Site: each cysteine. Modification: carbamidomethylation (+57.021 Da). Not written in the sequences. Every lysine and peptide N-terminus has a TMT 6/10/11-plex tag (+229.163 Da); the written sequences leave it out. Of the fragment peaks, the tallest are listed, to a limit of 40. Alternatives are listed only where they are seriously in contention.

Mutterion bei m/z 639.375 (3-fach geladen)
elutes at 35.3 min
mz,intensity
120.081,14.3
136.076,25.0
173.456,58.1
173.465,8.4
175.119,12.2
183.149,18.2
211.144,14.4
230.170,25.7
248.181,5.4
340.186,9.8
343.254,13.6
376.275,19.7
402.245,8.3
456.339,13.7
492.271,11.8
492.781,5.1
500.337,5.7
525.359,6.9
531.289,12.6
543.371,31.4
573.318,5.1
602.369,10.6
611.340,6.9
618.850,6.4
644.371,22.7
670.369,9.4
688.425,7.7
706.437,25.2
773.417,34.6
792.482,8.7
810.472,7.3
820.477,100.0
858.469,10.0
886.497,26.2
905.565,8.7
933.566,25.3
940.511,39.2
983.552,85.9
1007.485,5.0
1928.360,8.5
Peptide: LLSYNLPLELENLR 0.99
Theoretical neutral mass: 1915.0982 Da
Intensity explained: 69%
Protein's organism: Homo sapiens
Measured neutral mass: 1915.103 Da
Residues whose order the peaks leave open: N12-L13
Labelled peaks: 175.119 -> y1; 402.245 -> y3; 531.289 -> y4; 644.371 -> y5; 773.417 -> y6; 886.497 -> y7; 983.552 -> y8; 343.254 -> b1; 456.339 -> b2; 543.371 -> b3; 706.437 -> b4; 820.477 -> b5; 933.566 -> b6; 525.359 -> b3-H2O; 688.425 -> b4-H2O; 792.482 -> a5; 905.565 -> a6; 183.149 -> internal LP-CO; 211.144 -> internal LP; 340.186 -> internal PLE; 136.076 -> imm Y; 230.170 -> cleaved tag

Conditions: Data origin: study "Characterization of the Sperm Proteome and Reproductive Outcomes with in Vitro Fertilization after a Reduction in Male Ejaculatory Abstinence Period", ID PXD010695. The sample was obtained from Homo sapiens. The sample: material: sperm from semen; clinical group: normal. Digestion: trypsin. The fragmentation method was HCD, and the measurements were made on Orbitrap Fusion.